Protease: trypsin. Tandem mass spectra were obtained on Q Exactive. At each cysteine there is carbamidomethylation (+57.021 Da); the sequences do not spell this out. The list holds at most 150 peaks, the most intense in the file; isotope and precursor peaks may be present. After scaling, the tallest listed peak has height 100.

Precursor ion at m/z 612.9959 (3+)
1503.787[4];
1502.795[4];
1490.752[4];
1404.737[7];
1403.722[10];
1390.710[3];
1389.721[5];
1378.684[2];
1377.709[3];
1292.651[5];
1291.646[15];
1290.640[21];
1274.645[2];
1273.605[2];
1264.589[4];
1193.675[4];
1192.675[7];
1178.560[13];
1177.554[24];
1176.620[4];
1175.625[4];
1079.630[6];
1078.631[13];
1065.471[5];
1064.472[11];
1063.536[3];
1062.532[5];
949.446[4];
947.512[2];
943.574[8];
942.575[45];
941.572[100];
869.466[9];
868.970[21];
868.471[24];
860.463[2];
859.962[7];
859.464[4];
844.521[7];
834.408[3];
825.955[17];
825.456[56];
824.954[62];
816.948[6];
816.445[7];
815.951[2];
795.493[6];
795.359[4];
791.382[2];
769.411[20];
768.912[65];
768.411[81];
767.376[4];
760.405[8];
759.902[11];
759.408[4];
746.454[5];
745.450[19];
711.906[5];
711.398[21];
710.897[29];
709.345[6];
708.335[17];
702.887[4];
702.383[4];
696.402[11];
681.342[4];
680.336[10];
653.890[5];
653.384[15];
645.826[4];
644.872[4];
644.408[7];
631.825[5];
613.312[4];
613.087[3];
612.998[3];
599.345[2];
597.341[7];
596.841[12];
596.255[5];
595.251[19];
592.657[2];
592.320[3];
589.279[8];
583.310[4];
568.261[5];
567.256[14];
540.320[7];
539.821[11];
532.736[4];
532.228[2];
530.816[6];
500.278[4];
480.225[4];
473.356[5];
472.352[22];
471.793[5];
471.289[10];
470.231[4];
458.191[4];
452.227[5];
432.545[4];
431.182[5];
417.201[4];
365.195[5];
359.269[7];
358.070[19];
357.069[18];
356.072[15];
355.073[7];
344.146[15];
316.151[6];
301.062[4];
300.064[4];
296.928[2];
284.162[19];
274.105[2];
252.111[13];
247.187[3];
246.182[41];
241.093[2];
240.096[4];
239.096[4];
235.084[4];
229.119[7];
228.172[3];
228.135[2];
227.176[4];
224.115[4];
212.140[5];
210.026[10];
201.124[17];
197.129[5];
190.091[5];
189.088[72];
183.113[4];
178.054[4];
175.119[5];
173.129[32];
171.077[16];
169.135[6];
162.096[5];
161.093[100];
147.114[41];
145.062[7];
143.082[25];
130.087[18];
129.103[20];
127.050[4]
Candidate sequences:
1. TSLDDINHPVTGDLLVK | confident
Modifications: none
Error: +1.6 ppm
Cleavages seen: 15 of 16
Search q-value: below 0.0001
Observed mass: 1835.966 Da
Matched peaks: y1 = 147.114; y2 = 246.182; y3 = 359.269; y4 = 472.352; y6 = 644.408; y7 = 745.450; y8 = 844.521; y9 = 941.572; y9++ = 471.289; y10 = 1078.631; y10++ = 539.821; y11 = 1192.675; y11++ = 596.841; y12++ = 653.384; y13++ = 710.897; y14++ = 768.411; y15++ = 824.954; y16++ = 868.471; b2 = 189.088; b4 = 417.201; b5 = 532.228; y1-H2O = 129.103; y1-NH3 = 130.087; y2-H2O = 228.172; y10-H2O++ = 530.816; y12-NH3++ = 644.872; y13-NH3++ = 702.383; y14-H2O++ = 759.408; y14-NH3++ = 759.902; y15-H2O++ = 815.951; y15-NH3++ = 816.445; y16-H2O++ = 859.464; y16-NH3++ = 859.962; b2-H2O = 171.077; b3-H2O = 284.162; a2 = 161.093; p+++ = 612.998; internal PV-CO = 169.135; internal SL-CO = 173.129; internal SL-H2O = 183.113; internal PV = 197.129; internal SL = 201.124; internal NH-CO = 224.115; internal LL = 227.176; internal IN = 228.135; internal LD = 229.119; internal NH = 252.111; internal TGD = 274.105; internal SLD = 316.151; internal LDD = 344.146; internal INH = 365.195; internal SLDD = 431.182; internal DDIN = 458.191; internal PVTGD = 470.231; internal DINH = 480.225; internal PVTGDL = 583.310; a2 isotope = 162.096; b2 isotope = 190.091; y2 isotope = 247.187; y9++ isotope = 471.793; y4 isotope = 473.356; y10++ isotope = 540.320; y11++ isotope = 597.341; y12++ isotope = 653.890; y13-NH3++ isotope = 702.887; y13++ isotope = 711.398; y13++ 2nd isotope = 711.906; y7 isotope = 746.454; y14-NH3++ isotope = 760.405; y14++ isotope = 768.912; y14++ 2nd isotope = 769.411; y15-NH3++ isotope = 816.948; y15++ isotope = 825.456; y15++ 2nd isotope = 825.955; y16-NH3++ isotope = 860.463; y16++ isotope = 868.970; y16++ 2nd isotope = 869.466; y9 isotope = 942.575; y9 2nd isotope = 943.574; y10 isotope = 1079.630; y11 isotope = 1193.675